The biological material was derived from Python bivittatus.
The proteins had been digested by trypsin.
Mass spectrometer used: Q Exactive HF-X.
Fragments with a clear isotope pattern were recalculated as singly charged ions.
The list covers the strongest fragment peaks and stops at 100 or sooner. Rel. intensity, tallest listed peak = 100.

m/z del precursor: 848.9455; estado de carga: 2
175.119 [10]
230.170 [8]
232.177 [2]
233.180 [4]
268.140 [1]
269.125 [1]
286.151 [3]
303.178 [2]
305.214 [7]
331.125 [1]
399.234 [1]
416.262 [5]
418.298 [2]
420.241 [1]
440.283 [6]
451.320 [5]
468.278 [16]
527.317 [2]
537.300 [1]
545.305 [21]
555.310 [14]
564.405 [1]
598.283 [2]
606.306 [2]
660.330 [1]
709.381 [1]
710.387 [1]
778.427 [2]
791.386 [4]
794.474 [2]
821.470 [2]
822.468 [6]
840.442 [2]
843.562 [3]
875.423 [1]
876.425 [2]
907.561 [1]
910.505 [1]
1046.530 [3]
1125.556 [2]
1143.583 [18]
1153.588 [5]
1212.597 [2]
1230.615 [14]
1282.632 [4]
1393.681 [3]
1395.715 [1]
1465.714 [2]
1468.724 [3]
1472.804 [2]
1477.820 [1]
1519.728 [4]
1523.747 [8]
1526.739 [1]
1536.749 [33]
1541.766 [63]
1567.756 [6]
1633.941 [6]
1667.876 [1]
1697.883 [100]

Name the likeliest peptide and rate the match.
(tmtpro)-YSPGLSQDEIQR - 99%

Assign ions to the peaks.
545.305 -> y4 | 468.278 -> b1 | 555.310 -> b2 | 175.119 -> y1 | 305.214 -> tag ion | 440.283 -> a1 | 822.468 -> b5 | 416.262 -> y3 | 286.151 -> y2-NH3 | 1125.556 -> y10-NH3 | 527.317 -> a2 | 598.283 -> internal PGLSQD | 303.178 -> y2 | 606.306 -> y11-H2O(2+) | 794.474 -> a5 | 660.330 -> y5 | 709.381 -> b4 | 875.423 -> y7 | 537.300 -> b2-H2O | 331.125 -> internal SQD | 399.234 -> y3-NH3

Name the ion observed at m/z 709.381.
The identity of the m/z 709.381 peak is b4: the first 4 residues (YSPG), charge 1+.

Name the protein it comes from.
non-specific serine/threonine protein kinase (ALPK3, A0A9F2MY22), residues 695 to 706.